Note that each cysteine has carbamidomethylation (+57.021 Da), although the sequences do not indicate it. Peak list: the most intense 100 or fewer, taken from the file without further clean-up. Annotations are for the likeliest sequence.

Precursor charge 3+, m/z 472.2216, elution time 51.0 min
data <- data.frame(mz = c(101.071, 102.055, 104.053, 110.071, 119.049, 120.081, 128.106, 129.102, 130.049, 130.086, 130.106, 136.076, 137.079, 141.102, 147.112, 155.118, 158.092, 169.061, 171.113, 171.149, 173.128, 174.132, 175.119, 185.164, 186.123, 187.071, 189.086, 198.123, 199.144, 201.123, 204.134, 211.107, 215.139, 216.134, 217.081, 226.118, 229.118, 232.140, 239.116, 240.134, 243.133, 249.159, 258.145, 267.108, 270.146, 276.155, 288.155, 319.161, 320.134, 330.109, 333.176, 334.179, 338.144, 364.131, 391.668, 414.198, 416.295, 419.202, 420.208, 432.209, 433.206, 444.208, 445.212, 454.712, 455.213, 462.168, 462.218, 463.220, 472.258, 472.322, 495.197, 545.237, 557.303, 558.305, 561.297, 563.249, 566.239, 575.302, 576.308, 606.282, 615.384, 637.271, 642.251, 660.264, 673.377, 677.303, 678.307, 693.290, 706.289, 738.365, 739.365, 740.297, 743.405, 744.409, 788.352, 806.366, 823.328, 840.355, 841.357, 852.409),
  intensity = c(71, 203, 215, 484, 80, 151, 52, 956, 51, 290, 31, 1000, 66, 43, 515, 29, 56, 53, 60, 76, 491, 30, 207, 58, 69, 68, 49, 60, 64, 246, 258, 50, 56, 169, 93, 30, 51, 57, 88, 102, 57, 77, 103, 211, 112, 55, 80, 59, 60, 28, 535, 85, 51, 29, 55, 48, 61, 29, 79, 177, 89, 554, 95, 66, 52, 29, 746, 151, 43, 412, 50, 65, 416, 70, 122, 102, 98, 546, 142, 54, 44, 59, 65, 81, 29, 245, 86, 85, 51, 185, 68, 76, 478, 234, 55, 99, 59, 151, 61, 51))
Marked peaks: y1 +K = 147.112, y2 +E = 276.155, y3 +G = 333.176, y4 +E = 462.218, y5 +I = 575.302, y5++ = 288.155, y6 +Y = 738.365, y7 +N = 852.409, b2 +SK = 216.134, b4 +SE = 432.209, b5 +M = 563.249, b7 +NY = 840.355, y1-H2O = 129.102, y1-NH3 = 130.086, y2-H2O = 258.145, y4-H2O = 444.208, b2-H2O = 198.123, b4-H2O = 414.198, b5-H2O = 545.237, b6-NH3 = 660.264, b7-NH3 = 823.328, int EG-H2O = 169.061, int EG = 187.071, int SE-CO = 189.086, int IE-CO = 215.139, int SE = 217.081, int IE = 243.133, int SEMN = 462.168, int YIEG = 463.220, imm. E = 102.055, imm. M = 104.053, imm. Y = 136.076, y1-H2O isotope = 130.106, imm. Y isotope = 137.079, y3 isotope = 334.179, y4-H2O isotope = 445.212, y5 isotope = 576.308, y6 isotope = 739.365, b7 isotope = 841.357
Leading candidate: SKSEMNYIEGEK, probability 99%
Modifications: none
Molecular formula: C59H95N15O23S
Share of listed intensity explained: 54%
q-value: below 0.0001

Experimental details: The sample analysed here came from Mus musculus. Protein digestion was performed with trypsin. Spectrometer: Q Exactive Plus.